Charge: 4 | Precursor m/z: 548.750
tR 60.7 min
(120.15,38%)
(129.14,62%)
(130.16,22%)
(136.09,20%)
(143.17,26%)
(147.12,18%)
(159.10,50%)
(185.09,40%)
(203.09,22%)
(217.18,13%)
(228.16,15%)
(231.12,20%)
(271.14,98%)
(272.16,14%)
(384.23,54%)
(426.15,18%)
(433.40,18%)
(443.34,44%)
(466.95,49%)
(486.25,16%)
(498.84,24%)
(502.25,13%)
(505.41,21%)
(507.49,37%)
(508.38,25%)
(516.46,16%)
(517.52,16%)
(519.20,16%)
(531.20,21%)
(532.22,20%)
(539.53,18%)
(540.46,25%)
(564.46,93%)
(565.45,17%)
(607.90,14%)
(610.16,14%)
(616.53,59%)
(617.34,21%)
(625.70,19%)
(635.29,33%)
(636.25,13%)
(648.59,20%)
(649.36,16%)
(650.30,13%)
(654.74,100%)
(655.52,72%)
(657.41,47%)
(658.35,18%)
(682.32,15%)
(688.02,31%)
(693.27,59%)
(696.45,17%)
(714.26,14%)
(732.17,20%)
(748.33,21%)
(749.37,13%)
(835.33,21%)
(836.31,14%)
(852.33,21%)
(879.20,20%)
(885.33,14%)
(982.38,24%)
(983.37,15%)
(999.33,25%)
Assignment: DDDDRDFWIEHIKEC(+57.02)AK, probability 0.99
Theoretical neutral mass: 2190.9640 Da
Share of listed intensity explained: 43%
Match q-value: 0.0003
Precursor neutral mass: 2190.971 Da
Residues the ladder does not order: D4-D6, I9-E10, K13-A16
Fragment ions: 147.12 y1 | 635.29 y5 | 748.33 y6 | 885.33 y7 | 443.34 y7(2+) | 564.46 y9(2+) | 657.41 y10(2+) | 616.53 y14(3+) | 693.27 y16(3+) | 231.12 b2 | 732.17 b6 | 879.20 b7 | 129.14 y1-H2O | 203.09 a2 | 507.49 y4 or y8(2+) | 654.74 b10(2+) or y15(3+) | 120.15 imm. F | 159.10 imm. W | 636.25 y5+i | 749.37 y6+i

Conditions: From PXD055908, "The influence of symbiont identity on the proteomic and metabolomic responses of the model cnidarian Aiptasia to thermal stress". The sample was prepared from Exaiptasia diaphana. Digestion was done with trypsin. For these measurements the instrument was Orbitrap Fusion Lumos and fragmentation was done by HCD. MS2 resolution: low (0.5 m/z tolerance).